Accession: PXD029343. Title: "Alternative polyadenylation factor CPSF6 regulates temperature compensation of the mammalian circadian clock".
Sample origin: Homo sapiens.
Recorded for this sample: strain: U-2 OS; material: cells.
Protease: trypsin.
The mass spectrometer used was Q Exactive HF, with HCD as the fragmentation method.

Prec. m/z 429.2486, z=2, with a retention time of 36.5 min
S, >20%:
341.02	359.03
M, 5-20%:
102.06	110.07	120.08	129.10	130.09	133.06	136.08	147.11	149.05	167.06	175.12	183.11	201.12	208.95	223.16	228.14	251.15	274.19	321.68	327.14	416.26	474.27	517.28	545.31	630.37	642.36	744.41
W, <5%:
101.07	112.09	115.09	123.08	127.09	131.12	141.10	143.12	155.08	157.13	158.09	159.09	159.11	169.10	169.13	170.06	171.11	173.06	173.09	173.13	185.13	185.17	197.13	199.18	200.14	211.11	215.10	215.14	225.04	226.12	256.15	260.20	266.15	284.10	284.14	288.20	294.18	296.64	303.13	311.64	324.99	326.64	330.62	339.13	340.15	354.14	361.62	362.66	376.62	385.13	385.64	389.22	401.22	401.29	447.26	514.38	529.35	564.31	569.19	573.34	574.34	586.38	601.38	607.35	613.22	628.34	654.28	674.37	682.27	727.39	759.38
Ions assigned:
175.12  y1 +R
274.19  y2 +V
389.22  y3 +D
517.28  y4 +Q
744.41  y6 +NI
228.14  b2 +LN
158.09  y1-NH3
211.11  b2-NH3
200.14  a2
101.07  immonium Q
112.09  immonium R-NH3
Rank 1: LNIQDVR
Match confidence: highly likely, 90%
Competing matches: none
Modified residues: none | Formula: C36H64N12O12 | Calculated mass: 856.4767 Da | Mass error: +7.0 ppm | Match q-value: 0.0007 | Protein's organism: Homo sapiens